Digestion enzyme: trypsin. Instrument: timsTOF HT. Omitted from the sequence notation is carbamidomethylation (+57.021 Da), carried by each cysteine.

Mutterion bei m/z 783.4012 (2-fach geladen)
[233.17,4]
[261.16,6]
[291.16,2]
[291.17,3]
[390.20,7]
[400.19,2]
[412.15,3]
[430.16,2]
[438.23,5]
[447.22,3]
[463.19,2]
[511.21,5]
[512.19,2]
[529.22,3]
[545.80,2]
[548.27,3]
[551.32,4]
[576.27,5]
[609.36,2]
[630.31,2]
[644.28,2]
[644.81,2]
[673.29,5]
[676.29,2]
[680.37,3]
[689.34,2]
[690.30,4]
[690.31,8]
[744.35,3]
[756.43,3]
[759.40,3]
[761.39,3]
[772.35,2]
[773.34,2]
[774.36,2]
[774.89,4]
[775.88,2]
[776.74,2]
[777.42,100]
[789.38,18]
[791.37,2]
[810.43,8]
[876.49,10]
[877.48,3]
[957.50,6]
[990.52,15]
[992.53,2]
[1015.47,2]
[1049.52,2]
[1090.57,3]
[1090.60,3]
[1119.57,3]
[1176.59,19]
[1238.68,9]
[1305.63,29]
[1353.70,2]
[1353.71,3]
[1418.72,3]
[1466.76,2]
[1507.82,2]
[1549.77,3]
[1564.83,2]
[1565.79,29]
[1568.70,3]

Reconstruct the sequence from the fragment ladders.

A precursor at m/z 783.4012 with charge 2+ means a neutral mass of 1564.788 Da.

Beginning at water plus a proton (19.018), read the y ions from the C-terminus:
y? 291.17: +272.15 = a gap that this step does not resolve
y? 438.23: +147.06 = F
y? 551.32: +113.09 = L/I
y? 680.37: +129.05 = E
y? 777.42: +97.05 = P
y? 876.49: +99.07 = V
y? 990.52: +114.03 = N
y? 1119.57: +129.05 = E
y? 1176.59: +57.02 = G
y? 1305.63: +129.04 = E
y? 1418.72: +113.09 = L/I
MH+ exceeds the last y ion by 147.08, corresponding to F

b ions, from the N-terminus, starting at a proton (1.007):
b2 261.16: +260.15 = a gap that could be F + L/I
b3 390.20: +129.04 = E
b4 447.22: +57.02 = G
b5 576.27: +129.05 = E
b6 690.31: +114.04 = N
b7 789.38: +99.07 = V
b9 1015.47: +226.09 = a gap that could be E + P

That gives FLEGENVPELF(272.15 Da); these steps do not settle the rest. Any L could be I.

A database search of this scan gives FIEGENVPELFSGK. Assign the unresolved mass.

- SGK: calculated 272.148, observed 272.15
Peptide mass: 1564.777 Da (calculated).

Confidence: 99%
Interpreted peaks:
291.17 y3
438.23 y4
551.32 y5
680.37 y6
777.42 y7
876.49 y8
990.52 y9
1119.57 y10
1176.59 y11
1305.63 y12
1418.72 y13
261.16 b2
390.20 b3
447.22 b4
576.27 b5
690.31 b6
789.38 b7
1015.47 b9
759.40 y7-H2O
644.81 y12-NH3(2+)
673.29 b6-NH3
772.35 b7-NH3
233.17 a2
548.27 a5
761.39 a7
774.89 p-NH3(2+)
1565.79 p
430.16 internal EGEN
Another precursor seems to contribute: VIDPALFPDGPVTPK, 2+, precursor 783.44. Ions: b6 609.36, b7 756.43, y8 810.43, y9 957.50, y12 1238.68, y13 1353.70